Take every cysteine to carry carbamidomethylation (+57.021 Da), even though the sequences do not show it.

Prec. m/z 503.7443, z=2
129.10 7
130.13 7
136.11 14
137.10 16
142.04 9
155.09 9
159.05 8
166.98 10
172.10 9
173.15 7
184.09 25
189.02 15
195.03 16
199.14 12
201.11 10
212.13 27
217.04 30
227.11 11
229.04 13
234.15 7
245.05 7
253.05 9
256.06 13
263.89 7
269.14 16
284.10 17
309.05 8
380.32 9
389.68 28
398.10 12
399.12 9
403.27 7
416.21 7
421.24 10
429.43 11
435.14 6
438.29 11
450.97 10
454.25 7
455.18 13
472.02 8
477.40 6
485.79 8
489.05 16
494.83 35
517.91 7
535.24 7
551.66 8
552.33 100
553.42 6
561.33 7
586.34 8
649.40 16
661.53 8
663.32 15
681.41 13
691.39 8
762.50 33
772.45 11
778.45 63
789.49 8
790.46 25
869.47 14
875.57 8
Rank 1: NNPEPWNK[Label:13C(6)15N(2)]
Chance of being right: 0.99
Runners-up: none close
Mods: a heavy SILAC label on K8
Theoretical neutral mass: 1005.4759 Da
Precursor mass error: -1.9 ppm
Explained intensity: 41%
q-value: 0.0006
Species: Homo sapiens
Measured neutral mass: 1005.474 Da
Identified fragments:
* 155.09 = y(1)
* 269.14 = y(2)
* 552.33 = y(4)
* 681.41 = y(5)
* 778.45 = y(6)
* 389.68 = y(6)^2
* 229.04 = b(2)
* 137.10 = y(1)-H2O
* 663.32 = y(5)-H2O
* 212.13 = b(2)-NH3
* 309.05 = b(3)-NH3
* 201.11 = a(2)
* 455.18 = y(3) or b(4)
* 494.83 = p-H2O^2
* 159.05 = Imm-W
* 553.42 = y(4) M+1

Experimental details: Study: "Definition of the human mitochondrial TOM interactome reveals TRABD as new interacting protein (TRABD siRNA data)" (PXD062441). Derived from Homo sapiens. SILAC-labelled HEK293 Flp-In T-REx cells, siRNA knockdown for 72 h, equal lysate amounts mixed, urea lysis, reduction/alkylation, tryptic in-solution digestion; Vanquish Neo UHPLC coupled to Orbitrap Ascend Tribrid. Sample conditions: strain: HEK293 Flp-In T-REx; material: whole cell lysate; medium: SILAC DMEM high glucose with 10% dialyzed FBS; time: 72 h after siRNA transfection; silac mix: TRABD siRNA versus non-targeting siRNA. Digested with trypsin. The measurements used Orbitrap Ascend as the mass spectrometer and HCD for fragmentation. The fragment scans are low resolution (about ±0.5 m/z).